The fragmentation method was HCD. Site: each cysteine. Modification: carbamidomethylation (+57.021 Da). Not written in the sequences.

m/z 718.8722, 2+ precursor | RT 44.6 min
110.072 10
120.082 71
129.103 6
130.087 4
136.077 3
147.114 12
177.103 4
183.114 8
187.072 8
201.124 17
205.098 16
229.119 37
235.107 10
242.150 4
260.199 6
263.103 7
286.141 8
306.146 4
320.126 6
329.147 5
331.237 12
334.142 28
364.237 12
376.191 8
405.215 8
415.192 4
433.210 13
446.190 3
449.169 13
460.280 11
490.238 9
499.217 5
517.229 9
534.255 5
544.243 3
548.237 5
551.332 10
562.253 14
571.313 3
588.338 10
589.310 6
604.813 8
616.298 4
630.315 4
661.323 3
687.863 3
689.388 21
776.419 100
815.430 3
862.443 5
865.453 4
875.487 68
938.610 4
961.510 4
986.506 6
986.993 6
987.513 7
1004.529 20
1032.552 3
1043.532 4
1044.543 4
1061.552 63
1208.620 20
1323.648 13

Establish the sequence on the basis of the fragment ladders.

The neutral mass calculated from the precursor m/z 718.8722 and charge 2+ is 1435.730 Da.

The y series is read from the C-terminus and starts from water plus a proton (19.018):
y1 147.114: +128.096 = K
y2 260.199: +113.085 = L/I
y3 331.237: +71.038 = A
y4 460.280: +129.043 = E
y5 588.338: +128.058 = Q
y6 689.388: +101.050 = T
y7 776.419: +87.031 = S
y8 875.487: +99.068 = V
y9 1004.529: +129.042 = E
y10 1061.552: +57.023 = G
y11 1208.620: +147.068 = F
y12 1323.648: +115.028 = D
Last y -> MH+ (whole peptide): 113.09 = L/I

b series, read from the N-terminus, beginning at a proton (1.007):
b2 229.119: +228.112 = a gap that fits D + L/I, or E + V, or M + P (order open)
b3 376.191: +147.072 = F
b4 433.210: +57.019 = G
b5 562.253: +129.043 = E
b6 661.323: +99.070 = V

Peptide matched to the spectrum: LDFGEVSTQEALK, computed mass 1435.719 Da. The ladders do not distinguish L from I.

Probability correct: 99%
Ion assignments:
- y1 +K, 147.114
- y2 +L, 260.199
- y3 +A, 331.237
- y4 +E, 460.280
- y5 +Q, 588.338
- y6 +T, 689.388
- y7 +S, 776.419
- y8 +V, 875.487
- y9 +E, 1004.529
- y10 +G, 1061.552
- y11 +F, 1208.620
- y11^2, 604.813
- y12 +D, 1323.648
- b2 +LD, 229.119
- b3 +F, 376.191
- b4 +G, 433.210
- b5 +E, 562.253
- b6 +V, 661.323
- y1-18, 129.103
- y1-17, 130.087
- y5-17, 571.313
- y9-17, 987.513
- y10-18, 1043.532
- b5-18, 544.243
- a2, 201.124
- a4, 405.215
- a5, 534.255
- int FG-28, 177.103
- int GE, 187.072
- int FG, 205.098
- int DF-28, 235.107
- int DF, 263.103
- int GEV, 286.141
- int DFG, 320.126
- int QEA, 329.147
- int FGE, 334.142
- int STQE, 446.190
- int DFGE, 449.169
- imm F, 120.082
- y10-18 iso1, 1044.543